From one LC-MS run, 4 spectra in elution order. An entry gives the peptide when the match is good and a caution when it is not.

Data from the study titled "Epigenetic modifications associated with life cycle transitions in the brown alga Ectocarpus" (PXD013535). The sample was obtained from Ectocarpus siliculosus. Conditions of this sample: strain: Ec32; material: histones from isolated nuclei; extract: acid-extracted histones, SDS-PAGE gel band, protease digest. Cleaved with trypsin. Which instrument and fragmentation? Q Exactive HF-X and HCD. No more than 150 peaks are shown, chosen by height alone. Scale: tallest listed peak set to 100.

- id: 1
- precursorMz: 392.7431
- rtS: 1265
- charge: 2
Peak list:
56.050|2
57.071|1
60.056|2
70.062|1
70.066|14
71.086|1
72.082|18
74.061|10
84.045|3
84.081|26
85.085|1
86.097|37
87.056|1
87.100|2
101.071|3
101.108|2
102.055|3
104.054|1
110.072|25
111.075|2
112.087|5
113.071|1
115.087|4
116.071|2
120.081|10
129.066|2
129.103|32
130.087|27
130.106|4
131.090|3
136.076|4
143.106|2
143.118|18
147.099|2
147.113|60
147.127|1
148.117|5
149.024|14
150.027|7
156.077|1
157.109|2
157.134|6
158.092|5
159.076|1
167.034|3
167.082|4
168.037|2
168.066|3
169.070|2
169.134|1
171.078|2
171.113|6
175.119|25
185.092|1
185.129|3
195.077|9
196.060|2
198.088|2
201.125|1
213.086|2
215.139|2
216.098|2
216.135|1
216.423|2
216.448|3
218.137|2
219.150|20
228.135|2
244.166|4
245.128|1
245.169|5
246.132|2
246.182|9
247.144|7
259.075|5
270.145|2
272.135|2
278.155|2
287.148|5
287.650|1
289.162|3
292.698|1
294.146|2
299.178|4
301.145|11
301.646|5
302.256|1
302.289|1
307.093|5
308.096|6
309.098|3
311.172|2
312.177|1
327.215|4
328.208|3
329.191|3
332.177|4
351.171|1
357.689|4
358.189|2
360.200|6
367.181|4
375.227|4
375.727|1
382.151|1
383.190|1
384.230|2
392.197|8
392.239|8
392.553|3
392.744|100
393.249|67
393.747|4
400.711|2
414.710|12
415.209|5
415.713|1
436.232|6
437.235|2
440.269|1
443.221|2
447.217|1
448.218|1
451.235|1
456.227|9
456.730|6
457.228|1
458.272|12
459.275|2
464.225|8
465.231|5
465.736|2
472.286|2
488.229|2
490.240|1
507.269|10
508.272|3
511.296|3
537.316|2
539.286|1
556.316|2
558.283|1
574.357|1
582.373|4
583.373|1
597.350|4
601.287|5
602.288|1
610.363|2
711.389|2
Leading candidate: no peptide assigned

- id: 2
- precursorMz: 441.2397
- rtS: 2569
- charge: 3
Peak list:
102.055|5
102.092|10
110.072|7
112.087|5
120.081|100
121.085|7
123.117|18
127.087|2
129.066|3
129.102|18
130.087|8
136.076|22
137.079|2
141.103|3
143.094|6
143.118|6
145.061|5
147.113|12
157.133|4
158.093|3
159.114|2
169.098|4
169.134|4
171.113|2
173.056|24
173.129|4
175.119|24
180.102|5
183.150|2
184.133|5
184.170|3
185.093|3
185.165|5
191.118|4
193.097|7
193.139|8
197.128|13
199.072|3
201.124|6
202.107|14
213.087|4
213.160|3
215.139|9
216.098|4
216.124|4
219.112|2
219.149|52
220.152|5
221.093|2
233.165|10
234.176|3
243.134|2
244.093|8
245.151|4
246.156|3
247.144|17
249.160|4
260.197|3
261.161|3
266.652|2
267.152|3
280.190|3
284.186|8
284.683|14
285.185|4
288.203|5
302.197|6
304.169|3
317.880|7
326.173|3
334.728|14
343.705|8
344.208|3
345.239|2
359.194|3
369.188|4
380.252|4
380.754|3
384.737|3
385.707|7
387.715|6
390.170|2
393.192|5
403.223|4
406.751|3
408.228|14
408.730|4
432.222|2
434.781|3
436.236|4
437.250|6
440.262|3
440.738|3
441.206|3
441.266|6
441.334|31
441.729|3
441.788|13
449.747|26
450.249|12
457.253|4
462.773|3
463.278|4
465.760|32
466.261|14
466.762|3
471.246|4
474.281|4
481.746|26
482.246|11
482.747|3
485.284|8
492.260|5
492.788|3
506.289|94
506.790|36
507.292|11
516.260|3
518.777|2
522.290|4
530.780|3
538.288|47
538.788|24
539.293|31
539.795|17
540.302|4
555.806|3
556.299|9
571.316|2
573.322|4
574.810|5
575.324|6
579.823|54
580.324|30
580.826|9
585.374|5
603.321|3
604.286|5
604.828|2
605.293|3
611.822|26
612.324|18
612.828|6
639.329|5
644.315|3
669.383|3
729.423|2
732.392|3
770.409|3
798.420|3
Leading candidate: VFLM[+15.9949]EIAGNRR
Reliability: 0.98
Calculated monoisotopic mass: 1320.6972 Da
Error: +0.0 ppm
Explained intensity: 54%
Protein match: Pru domain-containing protein (Esi_0214_0017, D7FRG2)
Residues whose order the peaks leave open: A7-R10
Peak assignments:
102.055	imm(E)
112.087	imm(R-NH3)
120.081	imm(F)
121.085	imm(F) 13C
158.093	y(1)-NH3
175.119	y(1)
219.149	a(2)
220.152	a(2) 13C
243.134	y(4)-NH3++
247.144	b(2)
343.705	y(6)++
344.208	y(6)++ 13C
359.194	y(9)+++
390.170	internal LM[+15.9949]E
408.228	y(7)++
408.730	y(7)++ 13C
449.747	y(8)-CH4SO++
450.249	y(8)-CH4SO++ 13C
481.746	y(8)++
482.246	y(8)++ 13C
482.747	y(8)++ 13C2
506.289	y(9)-CH4SO++
506.790	y(9)-CH4SO++ 13C
507.292	y(9)-CH4SO++ 13C2
538.288	y(9)++
538.788	y(9)++ 13C
539.293	y(9)++ 13C2
539.795	y(9)++ 13C3
556.299	y(5)-NH3
573.322	y(5)
579.823	y(10)-CH4SO++
580.324	y(10)-CH4SO++ 13C
580.826	y(10)-CH4SO++ 13C2
611.822	y(10)++
612.324	y(10)++ 13C
612.828	y(10)++ 13C2
669.383	y(6)-NH3
798.420	y(7)-NH3

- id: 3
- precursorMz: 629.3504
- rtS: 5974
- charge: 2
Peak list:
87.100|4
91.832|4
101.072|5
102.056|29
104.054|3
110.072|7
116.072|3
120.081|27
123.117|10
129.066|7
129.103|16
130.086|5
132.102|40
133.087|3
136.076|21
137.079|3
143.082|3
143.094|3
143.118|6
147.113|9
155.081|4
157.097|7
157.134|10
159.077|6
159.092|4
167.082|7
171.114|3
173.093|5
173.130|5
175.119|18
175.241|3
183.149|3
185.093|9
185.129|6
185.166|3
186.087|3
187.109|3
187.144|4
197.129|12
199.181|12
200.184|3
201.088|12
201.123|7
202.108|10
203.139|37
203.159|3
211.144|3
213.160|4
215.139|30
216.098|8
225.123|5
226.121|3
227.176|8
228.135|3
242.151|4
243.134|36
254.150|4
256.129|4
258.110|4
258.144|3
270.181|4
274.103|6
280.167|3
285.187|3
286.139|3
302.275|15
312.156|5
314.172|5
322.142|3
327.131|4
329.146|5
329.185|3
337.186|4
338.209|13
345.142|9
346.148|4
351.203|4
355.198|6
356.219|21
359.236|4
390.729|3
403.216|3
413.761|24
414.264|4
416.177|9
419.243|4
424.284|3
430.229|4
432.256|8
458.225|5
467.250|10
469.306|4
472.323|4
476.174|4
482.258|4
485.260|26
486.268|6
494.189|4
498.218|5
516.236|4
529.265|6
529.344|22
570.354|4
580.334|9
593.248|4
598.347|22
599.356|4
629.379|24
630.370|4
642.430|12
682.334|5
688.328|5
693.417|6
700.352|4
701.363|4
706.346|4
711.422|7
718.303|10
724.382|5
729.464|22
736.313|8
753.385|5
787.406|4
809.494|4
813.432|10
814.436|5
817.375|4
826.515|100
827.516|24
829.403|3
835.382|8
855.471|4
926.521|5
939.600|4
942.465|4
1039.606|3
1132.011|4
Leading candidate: unassigned
A peptide near this m/z would explain some peaks: EISADYGVLIPSLGIALR/3 at m/z 629.69, with y(1) 175.119, b(2) 243.134, y(4) 472.323, y(5) 529.344, y(6) 642.430, y(7) 729.464, b(7) 736.313, y(8) 826.515, b(8) 835.382, y(9) 939.600

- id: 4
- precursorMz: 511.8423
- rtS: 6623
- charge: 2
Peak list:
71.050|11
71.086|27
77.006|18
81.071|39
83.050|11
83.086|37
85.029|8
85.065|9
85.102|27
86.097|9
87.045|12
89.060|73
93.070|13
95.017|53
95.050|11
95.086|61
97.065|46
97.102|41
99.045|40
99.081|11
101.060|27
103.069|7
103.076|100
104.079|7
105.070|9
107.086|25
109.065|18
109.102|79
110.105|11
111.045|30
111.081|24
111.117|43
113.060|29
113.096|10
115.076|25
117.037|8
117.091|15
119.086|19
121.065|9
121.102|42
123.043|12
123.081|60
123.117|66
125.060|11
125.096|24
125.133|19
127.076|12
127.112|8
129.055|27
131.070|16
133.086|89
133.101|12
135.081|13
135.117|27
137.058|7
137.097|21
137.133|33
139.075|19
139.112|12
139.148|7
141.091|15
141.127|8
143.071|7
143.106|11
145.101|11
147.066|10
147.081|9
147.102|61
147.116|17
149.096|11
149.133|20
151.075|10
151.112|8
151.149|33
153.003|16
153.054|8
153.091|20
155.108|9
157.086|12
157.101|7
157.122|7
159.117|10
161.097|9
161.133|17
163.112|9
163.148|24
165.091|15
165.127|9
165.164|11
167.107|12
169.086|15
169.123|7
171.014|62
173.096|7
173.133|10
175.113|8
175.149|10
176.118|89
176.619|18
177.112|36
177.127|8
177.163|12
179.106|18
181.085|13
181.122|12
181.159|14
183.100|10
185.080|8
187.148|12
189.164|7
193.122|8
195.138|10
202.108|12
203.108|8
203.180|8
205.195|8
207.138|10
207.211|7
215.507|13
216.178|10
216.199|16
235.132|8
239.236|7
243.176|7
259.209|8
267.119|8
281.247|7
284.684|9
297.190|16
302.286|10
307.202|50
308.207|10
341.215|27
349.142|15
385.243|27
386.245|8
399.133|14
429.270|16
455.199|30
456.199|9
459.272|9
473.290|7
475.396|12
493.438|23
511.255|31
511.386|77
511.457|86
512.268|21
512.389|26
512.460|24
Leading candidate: no reliable match